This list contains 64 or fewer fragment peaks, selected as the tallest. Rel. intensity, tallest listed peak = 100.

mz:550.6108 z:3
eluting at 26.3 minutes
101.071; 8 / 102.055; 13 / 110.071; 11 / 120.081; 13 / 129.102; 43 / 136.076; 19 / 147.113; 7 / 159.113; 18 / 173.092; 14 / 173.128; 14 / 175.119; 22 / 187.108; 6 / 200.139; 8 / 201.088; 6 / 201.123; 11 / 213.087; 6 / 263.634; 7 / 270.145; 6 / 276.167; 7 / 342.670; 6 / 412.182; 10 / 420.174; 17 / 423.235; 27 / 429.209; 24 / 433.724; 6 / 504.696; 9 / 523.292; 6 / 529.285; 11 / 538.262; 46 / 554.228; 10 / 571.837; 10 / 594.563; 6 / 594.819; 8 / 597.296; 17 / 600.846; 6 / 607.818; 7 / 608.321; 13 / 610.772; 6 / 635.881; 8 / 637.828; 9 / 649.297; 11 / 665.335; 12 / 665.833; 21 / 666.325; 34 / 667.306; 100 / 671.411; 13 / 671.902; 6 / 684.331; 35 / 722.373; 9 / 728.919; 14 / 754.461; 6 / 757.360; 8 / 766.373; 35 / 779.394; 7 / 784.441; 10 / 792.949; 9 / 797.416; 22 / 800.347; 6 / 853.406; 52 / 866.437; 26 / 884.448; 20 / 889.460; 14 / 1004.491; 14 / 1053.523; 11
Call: KGDQPASLSVEDFTR
Estimated confidence: 99%
Other contenders: none in contention
Formula: C70H112N20O26
Mass error: +3.0 ppm
Backbone bonds with an ion: 11 of 14
Observed mass: 1648.811 Da
What each peak is: {"667.306": "y5", "853.406": "y7", "538.262": "y4", "766.373": "y6", "684.331": "b7", "666.325": "b7-H2O", "423.235": "y3", "866.437": "b9-H2O", "429.209": "b4", "797.416": "b8", "175.119": "y1", "884.448": "b9", "159.113": "internal-SV-CO", "597.296": "b6", "173.128": "internal-SL-CO", "102.055": "E immonium", "120.081": "F immonium", "649.297": "y5-H2O", "201.123": "internal-SL", "1053.523": "y9", "412.182": "b4-NH3", "101.071": "Q immonium", "276.167": "y2", "263.634": "b5²⁺", "433.724": "b9-H2O²⁺", "342.670": "b7²⁺", "187.108": "internal-SV"}

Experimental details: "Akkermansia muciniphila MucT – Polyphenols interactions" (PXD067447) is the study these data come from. The sample under study is from Akkermansia muciniphila ATCC BAA-835. Sample conditions: strain: MucT (ATCC BAA-835); material: cells; medium: basal medium; treatment: vehicle control; time: 21 h. The digest was prepared with trypsin. Spectra from Orbitrap Exploris 480, fragmentation method HCD.